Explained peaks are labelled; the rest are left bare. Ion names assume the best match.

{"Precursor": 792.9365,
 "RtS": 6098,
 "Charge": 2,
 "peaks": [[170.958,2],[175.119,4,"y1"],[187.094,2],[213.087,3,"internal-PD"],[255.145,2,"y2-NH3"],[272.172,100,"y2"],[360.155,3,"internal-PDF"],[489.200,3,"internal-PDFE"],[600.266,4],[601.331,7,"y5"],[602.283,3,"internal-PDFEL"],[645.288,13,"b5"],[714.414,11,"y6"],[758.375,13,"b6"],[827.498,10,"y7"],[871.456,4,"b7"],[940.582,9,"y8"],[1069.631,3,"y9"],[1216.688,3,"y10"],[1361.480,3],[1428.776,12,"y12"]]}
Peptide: (+57.02)-VPDFELLLLTDPR
Estimated confidence: fairly confident
Modified residues: carbamidomethylation on the N-terminus | Molecular formula: C73H117N17O22 | Calculated monoisotopic mass: 1583.8559 Da | Error: +1.6 ppm | Backbone bonds with an ion: 9 of 12 | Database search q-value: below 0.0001 | Protein: Myozenin-2 (Myoz2, Q9JJW5) | Residues: 206-218 | Protein's organism: Mus musculus | Measured neutral mass: 1583.858 Da | Stretches of unproven order: P2-D3, L9-D11

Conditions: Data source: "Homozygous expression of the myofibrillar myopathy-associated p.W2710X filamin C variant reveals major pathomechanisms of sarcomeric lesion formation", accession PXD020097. The analysed material came from Mus musculus. Experimental condition: material: soleus muscle fiber sarcoplasm, laser-microdissected; extract: tryptic digest. The digest was prepared with trypsin. The data come from Q Exactive.